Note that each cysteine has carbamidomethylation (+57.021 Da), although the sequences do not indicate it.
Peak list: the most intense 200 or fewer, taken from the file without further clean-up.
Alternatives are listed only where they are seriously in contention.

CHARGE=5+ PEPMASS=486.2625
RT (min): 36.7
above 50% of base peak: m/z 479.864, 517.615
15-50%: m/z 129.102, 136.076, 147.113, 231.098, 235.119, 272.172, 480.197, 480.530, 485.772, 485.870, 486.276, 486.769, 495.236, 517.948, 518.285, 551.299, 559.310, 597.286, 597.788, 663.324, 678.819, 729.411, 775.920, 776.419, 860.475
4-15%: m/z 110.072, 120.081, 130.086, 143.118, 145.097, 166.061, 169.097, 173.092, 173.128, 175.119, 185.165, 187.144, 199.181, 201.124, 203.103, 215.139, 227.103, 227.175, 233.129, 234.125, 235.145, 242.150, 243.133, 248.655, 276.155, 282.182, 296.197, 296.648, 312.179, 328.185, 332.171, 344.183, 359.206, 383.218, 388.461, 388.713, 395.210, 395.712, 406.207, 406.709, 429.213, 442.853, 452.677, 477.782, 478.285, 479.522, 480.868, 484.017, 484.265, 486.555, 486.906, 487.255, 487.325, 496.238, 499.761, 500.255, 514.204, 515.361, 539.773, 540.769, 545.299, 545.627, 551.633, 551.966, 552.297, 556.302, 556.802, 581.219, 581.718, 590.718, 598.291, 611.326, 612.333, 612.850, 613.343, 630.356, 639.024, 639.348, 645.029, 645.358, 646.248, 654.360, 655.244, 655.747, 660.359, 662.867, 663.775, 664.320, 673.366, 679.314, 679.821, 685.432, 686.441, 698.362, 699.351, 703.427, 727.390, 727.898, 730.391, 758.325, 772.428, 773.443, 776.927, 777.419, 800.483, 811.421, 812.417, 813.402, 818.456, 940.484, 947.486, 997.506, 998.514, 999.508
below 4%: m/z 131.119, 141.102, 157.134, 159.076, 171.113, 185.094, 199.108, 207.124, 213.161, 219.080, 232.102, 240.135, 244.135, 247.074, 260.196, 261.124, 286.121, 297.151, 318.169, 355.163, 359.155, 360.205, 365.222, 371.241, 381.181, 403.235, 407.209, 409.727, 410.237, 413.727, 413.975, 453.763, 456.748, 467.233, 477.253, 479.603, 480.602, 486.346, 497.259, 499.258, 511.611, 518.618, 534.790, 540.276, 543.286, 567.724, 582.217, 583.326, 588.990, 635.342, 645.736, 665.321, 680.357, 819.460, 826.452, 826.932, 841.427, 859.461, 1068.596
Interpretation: PHPYPALTPEQKKELSDIAHR (prob. 99%)
Calculated mass: 2426.2706 Da; Mass error: +2.3 ppm; Intensity explained: 28%; Source protein: Fructose-bisphosphate aldolase A (Aldoa, P05064); Taxon: Mus musculus; Order taken from the database: P1-H2, Q11-K12, E14-L15
Annotated peaks:
110.072  immonium H
136.076  immonium Y
175.119  y1
207.124  a2
235.119  b2
248.655  y4(2+)
282.182  internal PAL
296.648  b5(2+)
297.151  b5(2+) M+1
312.179  y2
332.171  b3
355.163  internal PEQ
383.218  y3
388.713  b7(2+)
429.213  internal PYPA
495.236  b4
496.238  b4 M+1
517.615  y13(3+)
517.948  y13(3+) M+1
518.285  y13(3+) M+2
518.618  y13(3+) M+3
534.790  y9(2+)
551.299  y14(3+)
551.633  y14(3+) M+1
551.966  y14(3+) M+2
552.297  y14(3+) M+3
588.990  y15(3+)
611.326  y5
612.333  y5 M+1
645.029  y17(3+)
645.358  y17(3+) M+1
654.360  y11-NH3(2+)
662.867  y11(2+)
663.324  b6
680.357  b12(2+)
698.362  y6
727.390  y12(2+)
727.898  y12(2+) M+1
775.920  y13(2+)
776.419  b7
777.419  b7 M+1
826.452  y14(2+)
940.484  y8
1068.596  y9

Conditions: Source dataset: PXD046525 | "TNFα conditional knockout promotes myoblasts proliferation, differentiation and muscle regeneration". Source organism: Mus musculus. Conditions of this sample: material: primary myoblasts; genotype: floxed control (Tnf flox); time: 2 days differentiation; extract: cytoplasmic protein fraction. Enzyme used for proteolysis: trypsin. Mass spectrometer: Orbitrap Exploris 480. Fragmentation method: HCD.